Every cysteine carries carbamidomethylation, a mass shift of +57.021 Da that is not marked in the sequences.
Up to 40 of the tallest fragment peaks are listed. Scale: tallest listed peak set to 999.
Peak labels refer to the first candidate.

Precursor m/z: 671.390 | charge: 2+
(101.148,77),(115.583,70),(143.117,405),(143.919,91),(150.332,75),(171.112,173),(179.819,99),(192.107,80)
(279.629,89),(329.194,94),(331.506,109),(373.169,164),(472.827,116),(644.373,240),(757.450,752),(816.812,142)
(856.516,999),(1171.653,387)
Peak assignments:
* 143.117 = a2
* 171.112 = b2
* 329.194 = y3
* 373.169 = b4
* 644.373 = y6
* 757.450 = y7
* 856.516 = y8
* 1171.653 = y11
Assignment: AVSDIVLTTLGPR
Assignment confidence: 99%
Other contenders: none
Chemical formula: C59H104N16O19
Calculated mass: 1340.7664 Da
Share of listed intensity explained: 77%
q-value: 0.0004

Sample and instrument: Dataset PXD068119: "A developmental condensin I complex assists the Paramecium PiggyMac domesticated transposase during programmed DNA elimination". The material is from Paramecium tetraurelia. The study asks how the Paramecium PiggyMac (Pgm) domesticated transposase and its PgmL partners are targeted during programmed DNA elimination. Proximity labelling proteomes of Pgm and PgmL4a revealed condensin I subunits, and immunoprecipitations of a developmental condensin tested its physical links to the cleavage machinery. The sample was digested using trypsin. Acquired on timsTOF Pro 2.